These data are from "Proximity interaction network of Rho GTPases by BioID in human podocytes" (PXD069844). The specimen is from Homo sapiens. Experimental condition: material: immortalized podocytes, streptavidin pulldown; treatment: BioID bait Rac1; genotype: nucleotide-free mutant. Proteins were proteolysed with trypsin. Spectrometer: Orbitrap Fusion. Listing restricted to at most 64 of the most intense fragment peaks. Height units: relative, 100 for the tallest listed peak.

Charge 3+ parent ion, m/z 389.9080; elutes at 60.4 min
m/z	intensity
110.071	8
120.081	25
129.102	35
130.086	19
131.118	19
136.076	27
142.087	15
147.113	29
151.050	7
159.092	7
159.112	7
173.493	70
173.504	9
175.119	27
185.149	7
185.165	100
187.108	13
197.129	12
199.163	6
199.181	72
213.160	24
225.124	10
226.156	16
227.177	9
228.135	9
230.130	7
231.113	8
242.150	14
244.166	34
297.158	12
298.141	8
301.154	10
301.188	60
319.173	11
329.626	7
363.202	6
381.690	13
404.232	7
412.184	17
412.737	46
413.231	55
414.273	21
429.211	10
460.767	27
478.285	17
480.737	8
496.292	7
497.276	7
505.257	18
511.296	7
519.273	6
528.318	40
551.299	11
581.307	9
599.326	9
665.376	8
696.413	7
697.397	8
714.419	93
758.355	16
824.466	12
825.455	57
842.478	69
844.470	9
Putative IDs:
* VLIQK[Carboxymethyl]NLGPK - more likely than not, 75%
Neutral mass: 1166.702 Da
Interpreted peaks: 129.10 y1-H2O, 130.09 y1-NH3, 147.11 y1, 185.17 a2, 199.18 LI-CO internal, 213.16 b2, 226.16 y2-H2O, 227.18 LI internal, 228.14 NL internal, 242.15 IQ internal, 244.17 y2, 301.15 K[Carboxymethyl]N internal, 301.19 y3, 413.23 y7-NH3²⁺, 414.27 y4, 429.21 QK[Carboxymethyl]N internal, 478.29 y8²⁺, 528.32 y5, 697.40 y6-NH3, 714.42 y6, 825.46 y7-NH3, 842.48 y7